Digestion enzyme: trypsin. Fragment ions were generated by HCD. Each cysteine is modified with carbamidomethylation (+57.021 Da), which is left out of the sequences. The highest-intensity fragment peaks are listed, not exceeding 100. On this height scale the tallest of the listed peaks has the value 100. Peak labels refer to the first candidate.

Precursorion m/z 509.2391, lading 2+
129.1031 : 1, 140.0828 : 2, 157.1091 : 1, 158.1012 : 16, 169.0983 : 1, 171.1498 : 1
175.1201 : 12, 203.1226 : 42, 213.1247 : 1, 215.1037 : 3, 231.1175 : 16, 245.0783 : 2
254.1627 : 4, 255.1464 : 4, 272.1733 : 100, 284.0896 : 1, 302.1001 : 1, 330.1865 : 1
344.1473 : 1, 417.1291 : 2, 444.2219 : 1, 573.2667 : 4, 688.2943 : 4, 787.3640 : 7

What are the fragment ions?
175.1201 is y1; 272.1733 is y2; 444.2219 is y4; 573.2667 is y5; 688.2943 is y6; 787.3640 is y7; 231.1175 is b2; 330.1865 is b3; 157.1091 is y1-H2O; 254.1627 is y2-H2O; 255.1464 is y2-NH3; 203.1226 is a2; 215.1037 is VD internal; 245.0783 is DQ(+0.98) internal; 302.1001 is DQ(+0.98)G internal; 344.1473 is VDQ(+0.98) internal; 417.1291 is DQ(+0.98)GD internal

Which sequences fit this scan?
MVVDQ(+0.98)GDPR - 0.99

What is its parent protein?
Serine/threonine-protein kinase PAK 6 (PAK6, Q9NQU5), residues 396 to 404.